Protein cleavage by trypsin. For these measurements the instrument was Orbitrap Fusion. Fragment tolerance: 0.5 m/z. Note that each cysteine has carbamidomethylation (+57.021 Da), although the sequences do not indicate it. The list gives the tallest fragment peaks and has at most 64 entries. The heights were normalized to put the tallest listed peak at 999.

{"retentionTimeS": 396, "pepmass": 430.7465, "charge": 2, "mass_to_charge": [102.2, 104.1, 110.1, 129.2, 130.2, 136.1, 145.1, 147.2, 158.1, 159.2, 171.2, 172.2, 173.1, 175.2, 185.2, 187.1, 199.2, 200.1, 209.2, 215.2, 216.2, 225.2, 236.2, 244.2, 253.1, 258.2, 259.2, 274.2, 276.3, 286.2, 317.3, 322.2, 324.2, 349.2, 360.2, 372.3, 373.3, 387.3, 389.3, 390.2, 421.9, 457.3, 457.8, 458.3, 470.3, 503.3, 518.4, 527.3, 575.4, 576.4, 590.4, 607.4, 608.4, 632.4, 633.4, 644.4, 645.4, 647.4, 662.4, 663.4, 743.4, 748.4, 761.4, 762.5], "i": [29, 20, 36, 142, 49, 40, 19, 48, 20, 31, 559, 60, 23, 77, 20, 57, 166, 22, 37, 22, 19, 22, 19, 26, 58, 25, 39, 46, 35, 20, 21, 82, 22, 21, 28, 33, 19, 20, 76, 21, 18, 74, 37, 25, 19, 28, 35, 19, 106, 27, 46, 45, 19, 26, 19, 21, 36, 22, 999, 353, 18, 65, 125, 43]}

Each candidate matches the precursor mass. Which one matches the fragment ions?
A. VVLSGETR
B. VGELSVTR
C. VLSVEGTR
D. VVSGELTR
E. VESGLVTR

VVSGELTR, listed as D. b and y ion matches: 5 for A, 5 for B, 4 for C, 10 for D and 6 for E.

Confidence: near certain
Identified fragments: y6 662.4, a2 171.2, y6 13C 663.4, b2 199.2, y7 761.4, y5 575.4, y1 175.2, y3 389.3, y7 13C 762.5, y2-NH3 259.2, y6-NH3 645.4, y4 518.4, y2 276.3, y5 13C 576.4, y3 13C 390.2, y6-H2O 644.4, b3 286.2